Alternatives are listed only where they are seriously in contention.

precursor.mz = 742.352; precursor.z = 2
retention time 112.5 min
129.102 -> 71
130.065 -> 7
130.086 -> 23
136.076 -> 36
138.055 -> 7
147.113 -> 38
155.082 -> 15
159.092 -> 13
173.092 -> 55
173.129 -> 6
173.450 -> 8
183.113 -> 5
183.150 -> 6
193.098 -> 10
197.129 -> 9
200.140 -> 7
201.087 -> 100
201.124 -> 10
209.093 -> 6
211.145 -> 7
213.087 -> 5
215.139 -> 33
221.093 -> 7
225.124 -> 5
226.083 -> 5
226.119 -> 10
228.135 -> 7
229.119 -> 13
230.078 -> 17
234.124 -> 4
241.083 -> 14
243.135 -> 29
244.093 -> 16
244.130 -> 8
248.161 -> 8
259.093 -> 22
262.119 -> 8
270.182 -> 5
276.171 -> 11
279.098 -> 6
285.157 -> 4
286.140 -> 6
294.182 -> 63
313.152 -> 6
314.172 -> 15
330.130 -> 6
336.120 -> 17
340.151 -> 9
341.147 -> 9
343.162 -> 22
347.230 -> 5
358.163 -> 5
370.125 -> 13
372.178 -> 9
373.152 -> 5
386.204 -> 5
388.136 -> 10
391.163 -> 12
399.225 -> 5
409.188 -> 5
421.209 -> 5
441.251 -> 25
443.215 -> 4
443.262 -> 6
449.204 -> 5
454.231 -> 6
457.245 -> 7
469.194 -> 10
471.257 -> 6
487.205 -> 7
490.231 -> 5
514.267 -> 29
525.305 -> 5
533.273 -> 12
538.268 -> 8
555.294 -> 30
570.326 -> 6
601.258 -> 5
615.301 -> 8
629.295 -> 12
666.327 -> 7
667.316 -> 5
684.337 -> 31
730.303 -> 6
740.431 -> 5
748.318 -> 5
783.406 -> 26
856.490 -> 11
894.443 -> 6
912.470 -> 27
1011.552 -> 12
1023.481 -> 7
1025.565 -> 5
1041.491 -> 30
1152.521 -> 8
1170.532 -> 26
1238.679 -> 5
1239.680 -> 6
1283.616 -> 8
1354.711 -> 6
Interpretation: AEIEEEVENFFK
Confidence: confident, 99%
Intensity explained: 52%
Cleavages seen: 9 of 11
From protein: Pyruvate, phosphate dikinase (ppdK, D5RDT8)
Measured neutral mass: 1482.689 Da
Residues whose order the peaks leave open: A1-E2
Interpreted peaks:
mz,ion
201.09,b2
129.10,y1-H2O
294.18,y2
173.09,a2
147.11,y1
684.34,y5
555.29,y4
1041.49,y8
1170.53,y9
783.41,y6
441.25,y3
130.09,y1-NH3
343.16,int(VEN)
314.17,b3
370.13,int(EEE-H2O)
391.16,int(ENF)
276.17,y2-H2O
388.14,int(EEE)
340.15,int(EEV-H2O)
372.18,int(EIE)
1152.52,y9-H2O
538.27,y4-NH3
1283.62,y10
487.21,int(EEEV)
1023.48,y8-H2O
666.33,y5-H2O
894.44,y7-H2O
409.19,int(NFF)
490.23,int(VENF)
358.16,int(EEV)
667.32,y5-NH3
373.15,int(ENF-H2O)
443.22,b4

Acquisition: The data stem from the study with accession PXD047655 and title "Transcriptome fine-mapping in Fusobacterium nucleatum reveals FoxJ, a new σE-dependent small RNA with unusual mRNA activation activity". The sample comes from Fusobacterium nucleatum subsp. nucleatum ATCC 23726. Sample conditions: strain: ATCC 23726; material: cells; genome: NZ_CP028109.1. The protease used was trypsin. The peptide ions were fragmented by HCD; the mass spectrometer was Orbitrap Fusion.